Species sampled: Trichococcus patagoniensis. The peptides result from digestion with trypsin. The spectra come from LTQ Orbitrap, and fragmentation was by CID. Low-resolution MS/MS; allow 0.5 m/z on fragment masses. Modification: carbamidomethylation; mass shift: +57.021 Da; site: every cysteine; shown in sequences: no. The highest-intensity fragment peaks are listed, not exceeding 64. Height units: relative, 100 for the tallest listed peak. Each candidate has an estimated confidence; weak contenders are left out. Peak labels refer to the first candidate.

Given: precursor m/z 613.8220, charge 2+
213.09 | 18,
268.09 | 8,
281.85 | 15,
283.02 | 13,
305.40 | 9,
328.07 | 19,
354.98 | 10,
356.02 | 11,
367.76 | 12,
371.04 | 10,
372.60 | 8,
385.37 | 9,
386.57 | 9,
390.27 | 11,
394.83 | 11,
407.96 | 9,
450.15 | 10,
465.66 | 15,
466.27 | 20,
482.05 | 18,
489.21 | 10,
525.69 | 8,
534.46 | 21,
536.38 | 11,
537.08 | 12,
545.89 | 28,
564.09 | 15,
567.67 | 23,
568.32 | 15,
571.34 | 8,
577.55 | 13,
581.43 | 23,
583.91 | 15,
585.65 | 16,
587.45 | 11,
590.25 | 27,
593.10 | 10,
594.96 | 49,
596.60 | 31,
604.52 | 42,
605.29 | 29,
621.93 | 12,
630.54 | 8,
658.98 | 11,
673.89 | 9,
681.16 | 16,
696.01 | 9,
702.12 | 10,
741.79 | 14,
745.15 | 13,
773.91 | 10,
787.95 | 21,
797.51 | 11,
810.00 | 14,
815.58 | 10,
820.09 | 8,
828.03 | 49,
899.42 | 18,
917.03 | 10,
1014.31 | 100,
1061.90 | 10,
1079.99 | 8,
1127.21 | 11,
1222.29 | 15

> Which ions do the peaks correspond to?
568.32 → y4
681.16 → y5 +L
828.03 → y6 +F
450.15 → y7++ +A
1014.31 → y8 +D
564.09 → y9++ +L
213.09 → b2 +VL
328.07 → b3 +D
371.04 → a4
899.42 → y7 or b8-H2O
604.52 → p-H2O++

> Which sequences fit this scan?
VLDAFLEEYK
Posterior probability: 0.99

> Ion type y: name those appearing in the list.
y4, y5, y6, y7, y8 and y9.